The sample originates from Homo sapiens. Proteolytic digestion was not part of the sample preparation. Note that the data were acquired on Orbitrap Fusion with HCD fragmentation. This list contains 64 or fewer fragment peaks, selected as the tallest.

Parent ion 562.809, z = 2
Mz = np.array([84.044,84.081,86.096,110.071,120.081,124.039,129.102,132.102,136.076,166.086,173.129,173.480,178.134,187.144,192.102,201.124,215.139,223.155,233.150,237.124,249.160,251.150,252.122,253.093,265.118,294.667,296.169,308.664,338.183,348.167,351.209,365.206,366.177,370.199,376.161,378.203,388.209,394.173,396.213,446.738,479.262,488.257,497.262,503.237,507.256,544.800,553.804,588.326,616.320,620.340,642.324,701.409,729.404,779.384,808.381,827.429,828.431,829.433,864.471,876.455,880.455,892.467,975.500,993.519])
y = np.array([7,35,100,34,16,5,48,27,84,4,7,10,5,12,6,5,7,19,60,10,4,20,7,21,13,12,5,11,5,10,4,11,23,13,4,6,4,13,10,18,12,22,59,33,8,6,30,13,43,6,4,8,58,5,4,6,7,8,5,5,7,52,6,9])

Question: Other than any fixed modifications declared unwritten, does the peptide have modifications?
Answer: None to report.

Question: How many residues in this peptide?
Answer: Peptide length = 9 residues.

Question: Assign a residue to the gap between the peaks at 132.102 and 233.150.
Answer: Between the peaks lies a gap of 101.048, matching threonine (T), for which the residue mass is 101.048.

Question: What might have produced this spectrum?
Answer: HIHDILYTI
Certainty: confident, 99%

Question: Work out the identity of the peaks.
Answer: 86.096 imm(L/I) | 110.071 imm(H) | 132.102 y1 | 136.076 imm(Y) | 215.139 y2-H2O | 223.155 a2 | 233.150 y2 | 237.124 internal YT-CO | 251.150 b2 | 252.122 b4++ | 253.093 internal HD | 265.118 internal YT | 308.664 b5++ | 365.206 b6++ | 366.177 internal IHD | 370.199 b3-H2O | 378.203 y3-H2O | 388.209 b3 | 396.213 y3 | 446.738 b7++ | 479.262 internal IHDI | 488.257 b8-H2O++ | 497.262 b8++ | 503.237 b4 | 553.804 parent-H2O++ | 588.326 a5 | 616.320 b5 | 701.409 a6 | 729.404 b6 | 864.471 a7 | 892.467 b7 | 975.500 b8-H2O | 993.519 b8

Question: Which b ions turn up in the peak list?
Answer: b2, b3, b4, b5, b6, b7 and b8.

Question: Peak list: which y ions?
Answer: y1, y2 and y3.

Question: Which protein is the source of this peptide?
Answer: DmX-like protein 2 (DMXL2, Q8TDJ6), residues 2229 to 2237.

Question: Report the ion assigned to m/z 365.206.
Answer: Peak m/z 365.206 -> b6++: the first 6 residues (HIHDIL), charge 2+.